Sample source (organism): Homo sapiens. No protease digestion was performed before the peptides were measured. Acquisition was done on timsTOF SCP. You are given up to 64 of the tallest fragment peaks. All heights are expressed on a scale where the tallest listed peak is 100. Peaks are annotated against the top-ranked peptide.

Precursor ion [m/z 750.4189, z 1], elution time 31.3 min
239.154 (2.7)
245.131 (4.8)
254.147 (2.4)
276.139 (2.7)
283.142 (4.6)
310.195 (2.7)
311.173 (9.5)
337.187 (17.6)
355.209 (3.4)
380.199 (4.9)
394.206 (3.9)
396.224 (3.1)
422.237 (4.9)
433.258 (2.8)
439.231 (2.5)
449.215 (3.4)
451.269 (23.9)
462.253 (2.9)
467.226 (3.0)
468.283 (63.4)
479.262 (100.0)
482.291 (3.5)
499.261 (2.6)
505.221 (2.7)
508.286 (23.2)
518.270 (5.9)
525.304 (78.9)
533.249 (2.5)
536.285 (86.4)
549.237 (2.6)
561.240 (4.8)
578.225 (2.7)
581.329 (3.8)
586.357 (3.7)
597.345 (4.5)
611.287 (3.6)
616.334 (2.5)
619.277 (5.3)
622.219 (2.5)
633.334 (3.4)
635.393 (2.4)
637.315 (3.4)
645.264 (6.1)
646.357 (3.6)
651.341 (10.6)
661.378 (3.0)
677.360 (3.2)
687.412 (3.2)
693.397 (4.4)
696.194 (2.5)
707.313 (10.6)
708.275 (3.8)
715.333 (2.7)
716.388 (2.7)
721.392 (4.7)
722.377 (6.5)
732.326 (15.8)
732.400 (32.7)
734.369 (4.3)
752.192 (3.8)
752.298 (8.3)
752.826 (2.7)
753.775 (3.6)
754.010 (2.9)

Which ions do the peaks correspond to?
468.283 -> y5; 525.304 -> y6 +G; 693.397 -> y8 +PA; 283.142 -> b4; 380.199 -> b5 +P; 479.262 -> b6 +V; 536.285 -> b7 +G; 633.334 -> b8 +P; 254.147 -> y3-H2O; 518.270 -> b7-H2O; 451.269 -> a6; 508.286 -> a7; 732.400 -> precursor-H2O; 311.173 -> int GPVG; 422.237 -> int PAGPV

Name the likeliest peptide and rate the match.
GPAGPVGPV (almost certain)

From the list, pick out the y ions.
y5, y6 and y8.

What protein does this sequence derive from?
Collagen alpha-1(I) chain (COL1A1, P02452), residues 1073 to 1081.

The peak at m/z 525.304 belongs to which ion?
The signal at m/z 525.304 is annotated y6: the last 6 residues (GPVGPV), charge 1+.

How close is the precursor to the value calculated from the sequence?
The calculated value is m/z 750.4145, and the resulting error is +5.9 ppm.